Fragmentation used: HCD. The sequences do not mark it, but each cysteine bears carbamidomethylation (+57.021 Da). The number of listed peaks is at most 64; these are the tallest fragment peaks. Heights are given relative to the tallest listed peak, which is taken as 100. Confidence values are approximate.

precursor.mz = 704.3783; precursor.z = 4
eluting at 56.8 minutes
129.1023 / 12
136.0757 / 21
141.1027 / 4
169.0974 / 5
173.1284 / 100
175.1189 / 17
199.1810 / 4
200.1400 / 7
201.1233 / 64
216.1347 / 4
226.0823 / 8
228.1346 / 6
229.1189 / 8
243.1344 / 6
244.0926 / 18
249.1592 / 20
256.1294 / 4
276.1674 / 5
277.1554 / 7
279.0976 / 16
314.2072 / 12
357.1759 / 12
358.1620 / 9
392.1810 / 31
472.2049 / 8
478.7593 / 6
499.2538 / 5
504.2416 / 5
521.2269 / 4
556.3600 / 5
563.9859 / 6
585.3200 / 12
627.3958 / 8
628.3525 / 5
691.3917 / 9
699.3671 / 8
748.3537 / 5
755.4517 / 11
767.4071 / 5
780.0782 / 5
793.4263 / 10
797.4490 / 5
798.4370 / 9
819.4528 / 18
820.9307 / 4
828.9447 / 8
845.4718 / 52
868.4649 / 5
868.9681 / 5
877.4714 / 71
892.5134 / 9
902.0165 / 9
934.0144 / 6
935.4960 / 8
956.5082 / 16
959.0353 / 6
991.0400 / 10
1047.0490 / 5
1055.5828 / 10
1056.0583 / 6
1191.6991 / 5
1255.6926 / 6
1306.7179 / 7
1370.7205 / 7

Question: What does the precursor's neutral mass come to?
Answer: 2813.484 Da, obtained as 4 × (m/z − 1.00728).

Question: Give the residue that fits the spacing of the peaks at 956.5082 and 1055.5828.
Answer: A gap of 99.0746 fits valine (V), residue mass 99.0684.

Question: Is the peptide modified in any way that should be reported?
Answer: Yes. To be listed: oxidation on M22.

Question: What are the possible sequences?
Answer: SLLYDLENLPASKDSIVHQAGM[+15.9949]LKR
Match confidence: 0.99

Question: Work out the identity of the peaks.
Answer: [(175.1189, "y1+"), (691.3917, "y6+"), (819.4528, "y7+"), (956.5082, "y8+"), (478.7593, "y8++"), (1055.5828, "y9+"), (1255.6926, "y11+"), (628.3525, "y11++"), (1370.7205, "y12+"), (793.4263, "y14++"), (828.9447, "y15++"), (877.4714, "y16++"), (585.3200, "y16+++"), (934.0144, "y17++"), (991.0400, "y18++"), (780.0782, "y21+++"), (201.1233, "b2+"), (314.2072, "b3+"), (200.1400, "y3-NH3++"), (556.3600, "y5-CH4SO+"), (627.3958, "y6-CH4SO+"), (755.4517, "y7-CH4SO+"), (892.5134, "y8-CH4SO+"), (1191.6991, "y11-CH4SO+"), (1306.7179, "y12-CH4SO+"), (845.4718, "y16-CH4SO++"), (868.4649, "y16-H2O++"), (902.0165, "y17-CH4SO++"), (959.0353, "y18-CH4SO++"), (1047.0490, "y19-NH3++"), (173.1284, "a2+"), (141.1027, "int. PA-CO"), (169.0974, "int. PA"), (216.1347, "int. SK"), (226.0823, "int. EN-H2O"), (228.1346, "int. NL"), (229.1189, "int. DL"), (243.1344, "int. LE"), (244.0926, "int. EN"), (249.1592, "int. LY-CO"), (256.1294, "int. PAS"), (277.1554, "int. LY"), (279.0976, "int. YD"), (357.1759, "int. LEN"), (358.1620, "int. DLE"), (392.1810, "int. LYD"), (472.2049, "int. DLEN"), (499.2538, "int. PASKD"), (521.2269, "int. YDLE"), (136.0757, "Imm-Y"), (868.9681, "y16-H2O++ isotope")]

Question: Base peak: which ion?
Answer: Peak at m/z 173.1284, assigned a2+: the first 2 residues (SL), charge 1+, minus CO.

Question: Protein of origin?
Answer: Actin-related protein 2/3 complex subunit 2 (ARPC2, O15144), residues 94 to 118.